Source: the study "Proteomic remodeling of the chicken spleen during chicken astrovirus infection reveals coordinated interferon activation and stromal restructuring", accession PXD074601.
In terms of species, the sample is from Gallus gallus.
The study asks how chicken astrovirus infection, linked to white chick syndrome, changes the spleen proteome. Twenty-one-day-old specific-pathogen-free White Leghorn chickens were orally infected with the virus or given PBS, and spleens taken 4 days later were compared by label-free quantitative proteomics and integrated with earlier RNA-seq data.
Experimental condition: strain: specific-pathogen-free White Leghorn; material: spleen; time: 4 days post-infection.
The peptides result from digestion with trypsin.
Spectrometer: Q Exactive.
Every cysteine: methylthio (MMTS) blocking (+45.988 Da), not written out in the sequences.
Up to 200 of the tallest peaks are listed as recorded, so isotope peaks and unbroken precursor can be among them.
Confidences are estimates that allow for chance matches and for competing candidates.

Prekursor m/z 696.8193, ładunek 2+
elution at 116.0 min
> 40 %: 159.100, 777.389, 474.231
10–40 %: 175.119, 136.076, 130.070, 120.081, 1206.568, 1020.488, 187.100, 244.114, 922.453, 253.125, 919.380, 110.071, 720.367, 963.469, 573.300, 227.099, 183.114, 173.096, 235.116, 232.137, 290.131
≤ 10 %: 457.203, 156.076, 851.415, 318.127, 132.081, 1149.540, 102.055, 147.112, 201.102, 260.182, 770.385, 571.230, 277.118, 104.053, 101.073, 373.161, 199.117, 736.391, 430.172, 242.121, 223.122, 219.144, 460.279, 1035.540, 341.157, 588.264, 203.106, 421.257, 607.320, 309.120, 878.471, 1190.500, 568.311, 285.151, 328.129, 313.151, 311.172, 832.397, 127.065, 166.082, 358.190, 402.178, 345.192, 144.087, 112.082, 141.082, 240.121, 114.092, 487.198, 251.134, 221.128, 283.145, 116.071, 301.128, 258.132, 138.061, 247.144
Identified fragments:
imm(E): 102.055
imm(F): 120.081
y1: 175.119
int. GWG: 301.128
a4: 402.178
b4: 430.172
y4-NH3: 457.203
y4: 474.231
y5: 573.300
y6: 720.367
y7: 777.389
y8: 963.469
y9: 1020.488
y10: 1149.540
Assignment: WGEGWGFVPSDR
Probability correct: 0.99
PTMs: none | Molecular formula: C65H85N17O18 | Monoisotopic mass: 1391.6258 Da | Precursor error: -1.3 ppm | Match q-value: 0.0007 | Observed mass: 1391.624 Da | Order taken from the database: W1-G2, P9-D11